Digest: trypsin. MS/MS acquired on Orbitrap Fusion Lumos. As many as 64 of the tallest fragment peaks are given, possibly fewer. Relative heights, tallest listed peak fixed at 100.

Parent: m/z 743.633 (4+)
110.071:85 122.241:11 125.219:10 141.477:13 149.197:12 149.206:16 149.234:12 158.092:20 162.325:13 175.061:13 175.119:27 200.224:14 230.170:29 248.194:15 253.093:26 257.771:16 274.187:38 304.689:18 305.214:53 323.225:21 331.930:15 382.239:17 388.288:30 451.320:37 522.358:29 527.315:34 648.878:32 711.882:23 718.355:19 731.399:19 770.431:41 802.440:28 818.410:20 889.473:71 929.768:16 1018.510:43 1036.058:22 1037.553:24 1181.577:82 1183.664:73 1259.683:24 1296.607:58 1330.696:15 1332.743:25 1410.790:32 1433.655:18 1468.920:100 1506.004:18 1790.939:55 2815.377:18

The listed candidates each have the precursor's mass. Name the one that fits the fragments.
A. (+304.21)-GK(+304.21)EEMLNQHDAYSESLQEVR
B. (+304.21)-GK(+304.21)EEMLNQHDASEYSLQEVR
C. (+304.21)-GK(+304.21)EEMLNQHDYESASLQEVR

Selected: C, (+304.21)-GK(+304.21)EEMLNQHDYESASLQEVR. Tally of matched b and y ions: 10 for A, 10 for B and 13 for C.

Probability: 99%
Marked peaks:
| m/z | ion |
|---|---|
| 110.071 | H immonium |
| 1181.577 | y10 |
| 1183.664 | b5 |
| 889.473 | y8 |
| 1296.607 | y11 |
| 1790.939 | b10 |
| 305.214 | tag ion |
| 1018.510 | y9 |
| 274.187 | y2 |
| 648.878 | b6 2+ |
| 1410.790 | b7 |
| 802.440 | y7 |
| 175.119 | y1 |
| 253.093 | int. HD |
| 158.092 | y1-NH3 |
| 731.399 | y6 |
| 1433.655 | y12 |